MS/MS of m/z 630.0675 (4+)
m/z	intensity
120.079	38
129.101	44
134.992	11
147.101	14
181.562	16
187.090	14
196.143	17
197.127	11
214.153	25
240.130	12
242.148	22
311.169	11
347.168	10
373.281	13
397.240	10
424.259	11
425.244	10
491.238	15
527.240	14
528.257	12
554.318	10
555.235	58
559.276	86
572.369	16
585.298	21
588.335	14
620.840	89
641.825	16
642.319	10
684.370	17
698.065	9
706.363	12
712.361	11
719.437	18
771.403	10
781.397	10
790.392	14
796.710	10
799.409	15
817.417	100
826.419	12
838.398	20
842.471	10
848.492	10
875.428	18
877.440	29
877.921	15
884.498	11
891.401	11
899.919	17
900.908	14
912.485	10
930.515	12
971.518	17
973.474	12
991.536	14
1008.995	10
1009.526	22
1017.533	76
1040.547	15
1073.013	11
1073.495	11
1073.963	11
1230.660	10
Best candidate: GM(ox)HGGVPGGKQFIENGSEFAQKLL
Conf.: strong
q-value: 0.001 | Residues whose order the peaks leave open: G1-V6, P7-I13, E14-G16, A20-Q21, K22-L24
Identified fragments:
ion	m/z
imm(F)	120.079
y3	373.281
b6-CH4SO	491.238
a6	527.240
b16+++	528.257
b6	555.235
y5	572.369
b13++	641.825
y6	719.437
y7	848.492
b18-NH3++	891.401
b18++	899.919
b21++	1073.013

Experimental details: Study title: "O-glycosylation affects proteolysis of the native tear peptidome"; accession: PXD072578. Material from Homo sapiens was analysed. Sample details: material: tear fluid; extract: endogenous peptides (10 kDa filtrate). Protease treatment was omitted before the peptides were measured. Acquired on Orbitrap Eclipse with HCD.